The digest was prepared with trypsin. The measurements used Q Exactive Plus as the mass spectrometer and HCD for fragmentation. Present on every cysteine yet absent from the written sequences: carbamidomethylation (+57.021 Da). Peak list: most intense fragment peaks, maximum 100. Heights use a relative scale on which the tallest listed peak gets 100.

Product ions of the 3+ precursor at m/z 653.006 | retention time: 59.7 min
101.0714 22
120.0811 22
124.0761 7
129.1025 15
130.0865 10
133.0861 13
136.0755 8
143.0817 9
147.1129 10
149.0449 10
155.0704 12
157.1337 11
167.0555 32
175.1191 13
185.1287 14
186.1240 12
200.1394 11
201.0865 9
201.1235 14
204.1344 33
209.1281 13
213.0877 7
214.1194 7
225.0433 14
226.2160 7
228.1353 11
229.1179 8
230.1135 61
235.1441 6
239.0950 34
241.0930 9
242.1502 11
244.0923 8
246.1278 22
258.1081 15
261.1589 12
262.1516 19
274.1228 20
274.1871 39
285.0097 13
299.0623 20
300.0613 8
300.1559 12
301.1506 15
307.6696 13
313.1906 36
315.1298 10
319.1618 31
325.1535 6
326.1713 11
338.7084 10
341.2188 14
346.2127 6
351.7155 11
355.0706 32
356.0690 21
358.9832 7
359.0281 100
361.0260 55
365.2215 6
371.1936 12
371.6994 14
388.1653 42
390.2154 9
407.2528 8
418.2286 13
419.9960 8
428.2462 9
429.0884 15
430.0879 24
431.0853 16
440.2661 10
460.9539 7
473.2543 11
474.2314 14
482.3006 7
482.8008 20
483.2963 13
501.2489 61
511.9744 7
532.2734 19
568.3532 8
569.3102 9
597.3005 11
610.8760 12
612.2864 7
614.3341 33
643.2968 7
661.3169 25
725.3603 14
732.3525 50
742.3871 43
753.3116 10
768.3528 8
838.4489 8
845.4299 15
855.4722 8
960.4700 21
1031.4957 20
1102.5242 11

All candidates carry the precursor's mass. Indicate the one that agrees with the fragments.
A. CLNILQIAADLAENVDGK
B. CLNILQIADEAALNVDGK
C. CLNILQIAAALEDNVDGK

A fits best.

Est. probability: 99%
Peak identities: 501.2489 b4, 732.3525 y7, 742.3871 b6, 388.1653 b3, 204.1344 y2, 614.3341 b5, 319.1618 y3, 661.3169 y6, 101.0714 imm. Q, 246.1278 a2, 960.4700 y9, 1031.4957 y10, 274.1228 b2, 532.2734 y5, 258.1081 int AAD, 845.4299 y8, 301.1506 y3-18, 129.1025 y1-18, 341.2188 int LNI, 725.3603 b6-17, 418.2286 y4, 371.1936 int IAAD, 186.1240 y2-18, 300.1559 int ADL, 1102.5242 y11, 597.3005 b5-17, 473.2543 a4, 130.0865 y1-17, 315.1298 int AEN, 147.1129 y1, 838.4489 b7-17, 855.4722 b7, 643.2968 y6-18